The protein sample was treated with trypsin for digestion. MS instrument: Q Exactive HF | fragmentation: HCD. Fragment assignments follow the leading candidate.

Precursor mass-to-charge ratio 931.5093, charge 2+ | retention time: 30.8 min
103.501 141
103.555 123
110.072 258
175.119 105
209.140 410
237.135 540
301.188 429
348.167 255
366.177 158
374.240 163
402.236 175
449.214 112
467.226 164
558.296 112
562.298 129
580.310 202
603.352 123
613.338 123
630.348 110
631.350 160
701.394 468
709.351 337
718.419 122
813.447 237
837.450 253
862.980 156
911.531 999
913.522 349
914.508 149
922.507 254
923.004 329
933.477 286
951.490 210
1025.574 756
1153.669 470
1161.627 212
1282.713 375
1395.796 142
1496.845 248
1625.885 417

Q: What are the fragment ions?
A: y1 = 175.119, y7 = 701.394, y9 = 911.531, y10 = 1025.574, y11 = 1153.669, y12 = 1282.713, y13 = 1395.796, y14 = 1496.845, y15 = 1625.885, y15++ = 813.447, y16++ = 862.980, b2 = 237.135, b3 = 366.177, b4 = 467.226, b5 = 580.310, b6 = 709.351, b7 = 837.450, b8 = 951.490, b10 = 1161.627, b3-H2O = 348.167, b4-H2O = 449.214, b5-H2O = 562.298, b8-H2O = 933.477, a2 = 209.140, precursor-H2O++ = 922.507, precursor-NH3++ = 923.004, imm H = 110.072

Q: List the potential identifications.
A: HVETLEKNPLPSAGTLR (secure)

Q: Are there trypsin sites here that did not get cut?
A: No cut occurred after K7, so the count is 1.

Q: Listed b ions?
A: b2, b3, b4, b5, b6, b7, b8 and b10.

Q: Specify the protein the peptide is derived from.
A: Microtubule-associated protein futsch-like (LOC116298974, A0A6P8ICI1, Actinia tenebrosa), residues 250 to 266.